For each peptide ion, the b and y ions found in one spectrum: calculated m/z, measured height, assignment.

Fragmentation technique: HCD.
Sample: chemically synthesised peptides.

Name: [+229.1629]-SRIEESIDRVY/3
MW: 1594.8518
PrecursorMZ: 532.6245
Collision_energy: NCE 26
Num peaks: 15
182.08 15 y1
237.16 5 b2++
281.15 6 y2
358.22 22 b4++
422.74 20 b5++
437.25 40 y3
466.26 9 b6++
522.80 24 b7++
552.28 20 y4
580.31 100 b8++
665.36 17 y5
752.39 41 y6
881.44 24 y7
1010.48 6 y8
1123.56 5 y9

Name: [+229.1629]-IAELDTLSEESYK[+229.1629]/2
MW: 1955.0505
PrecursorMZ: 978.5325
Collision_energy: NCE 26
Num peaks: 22
343.25 90 b1
376.28 62 y1
414.29 43 b2
539.34 22 y2
543.33 70 b3
626.37 51 y3
656.42 41 b4
755.41 31 y4
771.45 100 b5
872.49 22 b6
884.46 16 y5
971.49 52 y6
985.58 30 b7
1072.61 8 b8
1084.57 11 y7
1185.62 42 y8
1201.65 7 b9
1300.65 12 y9
1330.69 9 b10
1413.73 8 y10
1542.77 3 y11
1613.81 5 y12

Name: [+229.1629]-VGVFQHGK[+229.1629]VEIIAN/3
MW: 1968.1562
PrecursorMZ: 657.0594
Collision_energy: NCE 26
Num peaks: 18
133.06 7 y1
204.10 7 y2
317.18 2 y3
329.24 4 b1
430.27 2 y4
449.26 17 b6++
477.77 7 b7++
485.33 9 b3
605.36 9 y9++
632.40 9 b4
656.40 100 b8++
705.93 11 b9++
760.46 22 b5
770.46 13 b10++
827.00 13 b11++
883.54 9 b12++
919.06 4 b13++
1072.66 7 y8